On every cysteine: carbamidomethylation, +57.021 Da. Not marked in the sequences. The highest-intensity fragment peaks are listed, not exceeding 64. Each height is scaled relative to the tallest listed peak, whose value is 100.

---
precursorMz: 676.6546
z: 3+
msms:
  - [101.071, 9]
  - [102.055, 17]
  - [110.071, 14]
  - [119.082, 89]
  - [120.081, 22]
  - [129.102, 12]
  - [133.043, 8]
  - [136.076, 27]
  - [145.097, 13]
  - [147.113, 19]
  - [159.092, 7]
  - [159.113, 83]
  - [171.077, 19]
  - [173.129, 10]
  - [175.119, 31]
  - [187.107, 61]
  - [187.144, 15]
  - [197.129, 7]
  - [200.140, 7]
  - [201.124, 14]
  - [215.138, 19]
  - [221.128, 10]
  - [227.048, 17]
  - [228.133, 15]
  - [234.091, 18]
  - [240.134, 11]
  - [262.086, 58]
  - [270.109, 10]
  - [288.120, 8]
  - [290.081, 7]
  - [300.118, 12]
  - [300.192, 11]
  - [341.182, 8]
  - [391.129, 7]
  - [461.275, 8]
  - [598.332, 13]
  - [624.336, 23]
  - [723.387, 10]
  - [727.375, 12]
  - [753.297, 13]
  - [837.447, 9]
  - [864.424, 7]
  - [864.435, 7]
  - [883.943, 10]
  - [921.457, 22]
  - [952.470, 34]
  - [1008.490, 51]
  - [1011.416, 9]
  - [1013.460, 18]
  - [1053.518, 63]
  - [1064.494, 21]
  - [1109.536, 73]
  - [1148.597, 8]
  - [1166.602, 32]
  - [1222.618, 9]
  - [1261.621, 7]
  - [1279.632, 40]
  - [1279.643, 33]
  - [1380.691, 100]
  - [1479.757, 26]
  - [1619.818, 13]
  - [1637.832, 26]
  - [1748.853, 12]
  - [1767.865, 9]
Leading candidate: TCEGTVTGLTSGHEYLFR (0.99)
Modifications: only the fixed ones | Intensity explained: 50% | Species: Danio rerio | Order not shown by the fragments: T1-C2, G4-T5, Y15-F17
Annotation: y1 +R at 175.119; y4 +YLF at 598.332; y5 +E at 727.375; y6 +H at 864.435; y7 +G at 921.457; y8 +S at 1008.490; y9 +T at 1109.536; y10 +L at 1222.618; y11 +G at 1279.643; y12 +T at 1380.691; y13 +V at 1479.757; y15 +GT at 1637.832; y16^2+ +E at 883.943; b2 +TC at 262.086; b3 +E at 391.129; y11-H2O at 1261.621; y15-H2O at 1619.818; y16-H2O at 1748.853; a2 at 234.091; internal TV-CO at 173.129; internal LT-CO at 187.144; internal LT-H2O at 197.129; internal TV at 201.124; internal LT at 215.138; internal EGT-H2O at 270.109; internal EGT at 288.120; internal CE at 290.081; E immonium at 102.055; H immonium at 110.071; F immonium at 120.081; C(cam) immonium at 133.043; Y immonium at 136.076

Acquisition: Sampled organism(s): Danio rerio. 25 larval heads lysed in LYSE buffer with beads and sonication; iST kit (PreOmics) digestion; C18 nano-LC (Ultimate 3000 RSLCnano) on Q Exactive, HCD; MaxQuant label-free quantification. Proteolysis was carried out with trypsin. These spectra were measured on Q Exactive. These are deconvoluted peaks, so an ion of higher charge, the precursor included, can appear at its 1+ m/z.